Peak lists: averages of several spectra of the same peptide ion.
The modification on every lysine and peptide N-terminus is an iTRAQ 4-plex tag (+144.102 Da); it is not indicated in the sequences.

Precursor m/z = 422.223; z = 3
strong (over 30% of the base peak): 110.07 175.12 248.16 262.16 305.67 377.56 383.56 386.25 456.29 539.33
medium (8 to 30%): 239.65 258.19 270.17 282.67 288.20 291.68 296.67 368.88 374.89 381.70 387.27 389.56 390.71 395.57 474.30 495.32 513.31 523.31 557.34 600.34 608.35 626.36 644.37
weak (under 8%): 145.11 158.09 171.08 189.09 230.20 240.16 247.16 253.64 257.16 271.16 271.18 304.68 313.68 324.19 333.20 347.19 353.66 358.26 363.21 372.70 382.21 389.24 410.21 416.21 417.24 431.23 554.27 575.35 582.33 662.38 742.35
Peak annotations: 110.07 = Imm-H, 145.11 = intact tag, 158.09 = y1-NH3, 171.08 = TS-H2O internal, 175.12 = y1, 189.09 = TS internal, 230.20 = a1, 253.64 = b3-NH3^2, 258.19 = b1, 262.16 = b3^2, 288.20 = y2, 296.67 = b4-H3PO4^2, 347.19 = b5-H3PO4^2, 358.26 = a2, 386.25 = b2, 387.27 = y3, 389.56 = parent-H3PO4^3, 390.71 = b6-H3PO4^2, 416.21 = parent-H2O^3, 456.29 = y4-H2O, 474.30 = y4, 495.32 = a3, 523.31 = b3, 557.34 = y5-H2O, 575.35 = y5, 644.37 = y6-H3PO4, 742.35 = y6
Leading candidate: LQHS(+79.97)TSVLR (confidence 45%); LQHSTS(+79.97)VLR (confidence 35%); LQHST(+79.97)SVLR (confidence 20%)
Positional isomers that this scan does not fully resolve.

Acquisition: Sample species: Mus musculus. How were the ions fragmented? By HCD.